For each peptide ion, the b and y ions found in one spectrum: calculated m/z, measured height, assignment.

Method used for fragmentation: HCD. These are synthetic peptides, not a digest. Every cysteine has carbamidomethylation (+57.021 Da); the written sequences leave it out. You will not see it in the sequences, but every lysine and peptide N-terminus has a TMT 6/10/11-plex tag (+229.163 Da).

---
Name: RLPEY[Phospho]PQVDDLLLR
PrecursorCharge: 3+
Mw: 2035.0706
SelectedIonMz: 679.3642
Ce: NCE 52
ms2:
- Mz: 175.119
  i: 100
  assignment: "y1"
- Mz: 363.229
  i: 58
  assignment: "b4++"
- Mz: 514.371
  i: 47
  assignment: "y4"
- Mz: 386.271
  i: 43
  assignment: "b1"
- Mz: 193.639
  i: 29
  assignment: "b1++"
- Mz: 484.744
  i: 29
  assignment: "b5++"
- Mz: 629.398
  i: 27
  assignment: "y5"
- Mz: 725.451
  i: 24
  assignment: "b4"
- Mz: 288.203
  i: 15
  assignment: "y2"
- Mz: 298.708
  i: 10
  assignment: "b3++"
- Mz: 597.299
  i: 10
  assignment: "b7++"
- Mz: 744.425
  i: 10
  assignment: "y6"
- Mz: 499.355
  i: 9
  assignment: "b2"
- Mz: 401.287
  i: 8
  assignment: "y3"
- Mz: 533.270
  i: 8
  assignment: "b6++"
- Mz: 843.493
  i: 7
  assignment: "y7"
- Mz: 968.480
  i: 5
  assignment: "b5"
- Mz: 971.552
  i: 5
  assignment: "y8"
- Mz: 596.408
  i: 4
  assignment: "b3"

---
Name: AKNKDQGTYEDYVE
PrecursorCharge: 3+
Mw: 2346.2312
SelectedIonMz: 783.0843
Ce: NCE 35
ms2:
- Mz: 969.530
  i: 100
  assignment: "b11++"
- Mz: 622.900
  i: 41
  assignment: "b5++"
- Mz: 148.060
  i: 18
  assignment: "y1"
- Mz: 247.129
  i: 18
  assignment: "y2"
- Mz: 1051.062
  i: 18
  assignment: "b12++"
- Mz: 686.929
  i: 8
  assignment: "b6++"
- Mz: 765.964
  i: 8
  assignment: "b8++"
- Mz: 912.017
  i: 8
  assignment: "b10++"
- Mz: 715.440
  i: 5
  assignment: "b7++"
- Mz: 847.496
  i: 5
  assignment: "b9++"

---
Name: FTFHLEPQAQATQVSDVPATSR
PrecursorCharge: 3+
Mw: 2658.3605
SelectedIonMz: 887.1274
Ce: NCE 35
ms2:
- Mz: 630.357
  i: 100
  assignment: "y6"
- Mz: 625.355
  i: 97
  assignment: "b3"
- Mz: 762.414
  i: 84
  assignment: "b4"
- Mz: 1004.540
  i: 73
  assignment: "b6"
- Mz: 381.710
  i: 62
  assignment: "b4++"
- Mz: 531.289
  i: 56
  assignment: "y5"
- Mz: 832.416
  i: 41
  assignment: "y8"
- Mz: 502.774
  i: 38
  assignment: "b6++"
- Mz: 875.498
  i: 38
  assignment: "b5"
- Mz: 478.286
  i: 34
  assignment: "b2"
- Mz: 175.119
  i: 24
  assignment: "y1"
- Mz: 931.484
  i: 24
  assignment: "y9"
- Mz: 1160.591
  i: 23
  assignment: "y11"
- Mz: 1231.628
  i: 21
  assignment: "y12"
- Mz: 377.239
  i: 17
  assignment: "b1"
- Mz: 438.252
  i: 16
  assignment: "b5++"
- Mz: 615.329
  i: 16
  assignment: "b8++"
- Mz: 1059.543
  i: 15
  assignment: "y10"
- Mz: 551.300
  i: 12
  assignment: "b7++"
- Mz: 1430.723
  i: 12
  assignment: "y14"
- Mz: 745.384
  i: 9
  assignment: "y7"
- Mz: 262.151
  i: 7
  assignment: "y2"
- Mz: 650.848
  i: 7
  assignment: "b9++"
- Mz: 1359.686
  i: 7
  assignment: "y13"
- Mz: 363.199
  i: 6
  assignment: "y3"
- Mz: 1655.835
  i: 6
  assignment: "y16"
- Mz: 714.877
  i: 5
  assignment: "b10++"
- Mz: 750.396
  i: 4
  assignment: "b11++"
- Mz: 1229.652
  i: 4
  assignment: "b8"
- Mz: 1300.689
  i: 2
  assignment: "b9"

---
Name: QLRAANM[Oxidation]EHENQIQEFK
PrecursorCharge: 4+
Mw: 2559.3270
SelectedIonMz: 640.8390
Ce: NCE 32
ms2:
- Mz: 556.609
  i: 100
  assignment: "b12+++"
- Mz: 780.445
  i: 42
  assignment: "y4"
- Mz: 652.387
  i: 36
  assignment: "y3"
- Mz: 523.344
  i: 34
  assignment: "y2"
- Mz: 513.923
  i: 33
  assignment: "b11+++"
- Mz: 376.276
  i: 21
  assignment: "y1"
- Mz: 594.304
  i: 17
  assignment: "b13+++"
- Mz: 834.410
  i: 14
  assignment: "b12++"
- Mz: 770.380
  i: 12
  assignment: "b11++"
- Mz: 636.990
  i: 9
  assignment: "b14+++"
- Mz: 648.838
  i: 9
  assignment: "b9++"
- Mz: 475.908
  i: 8
  assignment: "b10+++"
- Mz: 713.359
  i: 8
  assignment: "b10++"
- Mz: 893.529
  i: 7
  assignment: "y5"
- Mz: 580.308
  i: 6
  assignment: "b8++"
- Mz: 680.004
  i: 5
  assignment: "b15+++"
- Mz: 890.952
  i: 5
  assignment: "b13++"
- Mz: 262.176
  i: 4
  assignment: "y2++"
- Mz: 432.894
  i: 4
  assignment: "b9+++"
- Mz: 632.840
  i: 3
  assignment: "y8++"
- Mz: 120.081
  i: 2
  assignment: "immonium F"
- Mz: 390.726
  i: 2
  assignment: "y4++"
- Mz: 515.787
  i: 1
  assignment: "b7++"

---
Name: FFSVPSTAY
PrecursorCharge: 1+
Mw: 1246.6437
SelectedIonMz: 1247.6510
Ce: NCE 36
ms2:
- Mz: 611.339
  i: 100
  assignment: "b3"
- Mz: 524.307
  i: 43
  assignment: "b2"
- Mz: 377.239
  i: 30
  assignment: "b1"
- Mz: 710.407
  i: 18
  assignment: "b4"
- Mz: 538.251
  i: 3
  assignment: "y5"
- Mz: 894.492
  i: 2
  assignment: "b6"
- Mz: 182.081
  i: 1
  assignment: "y1"
- Mz: 253.118
  i: 1
  assignment: "y2"
- Mz: 995.540
  i: 1
  assignment: "b7"

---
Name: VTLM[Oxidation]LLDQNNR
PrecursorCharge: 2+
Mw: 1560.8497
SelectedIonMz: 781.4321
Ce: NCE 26
ms2:
- Mz: 531.263
  i: 100
  assignment: "y4"
- Mz: 329.239
  i: 45
  assignment: "b1"
- Mz: 1031.601
  i: 43
  assignment: "b7"
- Mz: 1233.626
  i: 19
  assignment: "y10"
- Mz: 543.370
  i: 16
  assignment: "b3"
- Mz: 430.286
  i: 14
  assignment: "b2"
- Mz: 803.490
  i: 11
  assignment: "b5"
- Mz: 175.119
  i: 10
  assignment: "y1"
- Mz: 646.290
  i: 10
  assignment: "y5"
- Mz: 916.574
  i: 10
  assignment: "b6"
- Mz: 690.406
  i: 9
  assignment: "b4"
- Mz: 872.458
  i: 9
  assignment: "y7"
- Mz: 1019.494
  i: 7
  assignment: "y8"
- Mz: 1132.578
  i: 5
  assignment: "y9"
- Mz: 403.205
  i: 4
  assignment: "y3"
- Mz: 1159.659
  i: 4
  assignment: "b8"
- Mz: 289.162
  i: 2
  assignment: "y2"
- Mz: 1273.702
  i: 2
  assignment: "b9"

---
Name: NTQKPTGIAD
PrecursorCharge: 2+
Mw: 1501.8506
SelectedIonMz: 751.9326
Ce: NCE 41
ms2:
- Mz: 593.353
  i: 100
  assignment: "b7++"
- Mz: 573.319
  i: 61
  assignment: "b3"
- Mz: 344.213
  i: 40
  assignment: "b1"
- Mz: 649.895
  i: 39
  assignment: "b8++"
- Mz: 564.843
  i: 35
  assignment: "b6++"
- Mz: 445.261
  i: 31
  assignment: "b2"
- Mz: 930.577
  i: 29
  assignment: "b4"
- Mz: 685.414
  i: 17
  assignment: "b9++"
- Mz: 205.082
  i: 8
  assignment: "y2"
- Mz: 514.319
  i: 8
  assignment: "b5++"
- Mz: 1159.652
  i: 8
  assignment: "y9"
- Mz: 1185.699
  i: 5
  assignment: "b7"
- Mz: 1058.604
  i: 3
  assignment: "y8"
- Mz: 134.045
  i: 2
  assignment: "y1"

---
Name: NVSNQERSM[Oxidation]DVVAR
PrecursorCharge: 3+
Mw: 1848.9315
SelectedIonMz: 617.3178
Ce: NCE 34
ms2:
- Mz: 444.293
  i: 100
  assignment: "y4"
- Mz: 703.830
  i: 80
  assignment: "b10++"
- Mz: 175.119
  i: 60
  assignment: "y1"
- Mz: 704.336
  i: 60
  assignment: "y12++"
- Mz: 559.320
  i: 40
  assignment: "y5"
- Mz: 753.364
  i: 40
  assignment: "b11++"
- Mz: 802.899
  i: 40
  assignment: "b12++"
- Mz: 529.283
  i: 20
  assignment: "b7++"
- Mz: 753.870
  i: 20
  assignment: "y13++"
- Mz: 838.417
  i: 20
  assignment: "b13++"